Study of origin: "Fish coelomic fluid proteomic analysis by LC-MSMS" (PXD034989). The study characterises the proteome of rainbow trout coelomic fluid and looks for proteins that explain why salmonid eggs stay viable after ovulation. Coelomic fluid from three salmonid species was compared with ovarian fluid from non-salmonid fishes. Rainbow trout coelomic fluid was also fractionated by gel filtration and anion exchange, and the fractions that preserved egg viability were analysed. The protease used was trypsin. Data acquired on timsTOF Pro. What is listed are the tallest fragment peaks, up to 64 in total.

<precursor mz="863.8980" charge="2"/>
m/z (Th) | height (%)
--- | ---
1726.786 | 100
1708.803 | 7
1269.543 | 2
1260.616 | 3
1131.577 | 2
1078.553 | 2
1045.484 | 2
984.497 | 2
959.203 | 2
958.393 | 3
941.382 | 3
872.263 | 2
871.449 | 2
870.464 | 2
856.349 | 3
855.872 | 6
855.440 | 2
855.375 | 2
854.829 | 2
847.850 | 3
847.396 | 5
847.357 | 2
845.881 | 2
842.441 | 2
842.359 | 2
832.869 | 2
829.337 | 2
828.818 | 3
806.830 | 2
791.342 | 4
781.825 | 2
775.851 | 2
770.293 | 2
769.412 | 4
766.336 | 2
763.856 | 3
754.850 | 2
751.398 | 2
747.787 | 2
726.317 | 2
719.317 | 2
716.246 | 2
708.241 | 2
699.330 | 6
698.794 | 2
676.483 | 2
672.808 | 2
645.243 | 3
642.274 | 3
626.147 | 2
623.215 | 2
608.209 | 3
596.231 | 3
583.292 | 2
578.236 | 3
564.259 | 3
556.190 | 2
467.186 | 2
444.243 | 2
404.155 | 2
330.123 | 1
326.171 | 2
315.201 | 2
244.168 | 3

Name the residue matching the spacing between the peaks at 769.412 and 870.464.
The distance between the peaks is 101.052, which fits the residue mass of threonine (T), 101.048.

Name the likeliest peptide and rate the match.
#1 AEEHEFNTPVEEAPK | high, 99%

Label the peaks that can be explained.
- 244.17: y2
- 315.20: y3
- 444.24: y4
- 467.19: b4
- 596.23: b5
- 642.27: b11 2+
- 699.33: y12 2+
- 751.40: y7-H2O
- 754.85: y13-H2O 2+
- 763.86: y13 2+
- 769.41: y7
- 855.38: p-NH3 2+
- 870.46: y8
- 941.38: b8-NH3
- 958.39: b8
- 984.50: y9
- 1131.58: y10
- 1260.62: y11
- 1726.79: p